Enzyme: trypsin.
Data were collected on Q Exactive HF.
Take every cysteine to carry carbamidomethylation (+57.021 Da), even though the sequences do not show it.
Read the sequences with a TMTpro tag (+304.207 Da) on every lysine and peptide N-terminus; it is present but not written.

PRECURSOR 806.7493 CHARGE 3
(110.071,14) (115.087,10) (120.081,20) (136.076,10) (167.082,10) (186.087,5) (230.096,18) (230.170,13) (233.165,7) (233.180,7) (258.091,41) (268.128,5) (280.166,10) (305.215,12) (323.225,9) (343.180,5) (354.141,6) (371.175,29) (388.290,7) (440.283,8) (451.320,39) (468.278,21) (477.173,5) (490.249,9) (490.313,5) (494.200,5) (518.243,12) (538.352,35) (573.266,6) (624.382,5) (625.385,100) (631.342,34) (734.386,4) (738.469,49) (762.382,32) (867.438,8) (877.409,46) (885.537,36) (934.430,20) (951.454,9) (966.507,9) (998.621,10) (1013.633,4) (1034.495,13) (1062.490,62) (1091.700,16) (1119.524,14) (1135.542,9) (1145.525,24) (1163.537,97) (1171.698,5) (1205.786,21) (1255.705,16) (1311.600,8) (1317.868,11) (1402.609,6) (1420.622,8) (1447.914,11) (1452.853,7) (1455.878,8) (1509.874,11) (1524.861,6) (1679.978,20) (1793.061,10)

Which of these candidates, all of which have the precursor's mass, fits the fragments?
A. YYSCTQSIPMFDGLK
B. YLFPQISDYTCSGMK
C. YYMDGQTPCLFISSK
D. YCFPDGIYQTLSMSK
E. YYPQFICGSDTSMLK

Chosen: C (YYMDGQTPCLFISSK). Matched ions (b and y): 3 for A, 2 for B, 15 for C, 4 for D and 3 for E.

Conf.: almost certain
Identified fragments:
y3: 625.385
b7: 1163.537
b6: 1062.490
y4: 738.469
b4: 877.409
PC internal: 258.091
y1: 451.320
y5: 885.537
y2: 538.352
b2: 631.342
b3: 762.382
PCL internal: 371.175
b7-H2O: 1145.525
b1: 468.278
imm F: 120.081
b5: 934.430
PC-CO internal: 230.096
y8: 1255.705
a6: 1034.495
PCLF internal: 518.243
intact tag: 305.215
imm Y: 136.076
y6: 998.621
a7: 1135.542
b9: 1420.622
a1: 440.283
b9-H2O: 1402.609
GQ internal: 186.087
a3: 734.386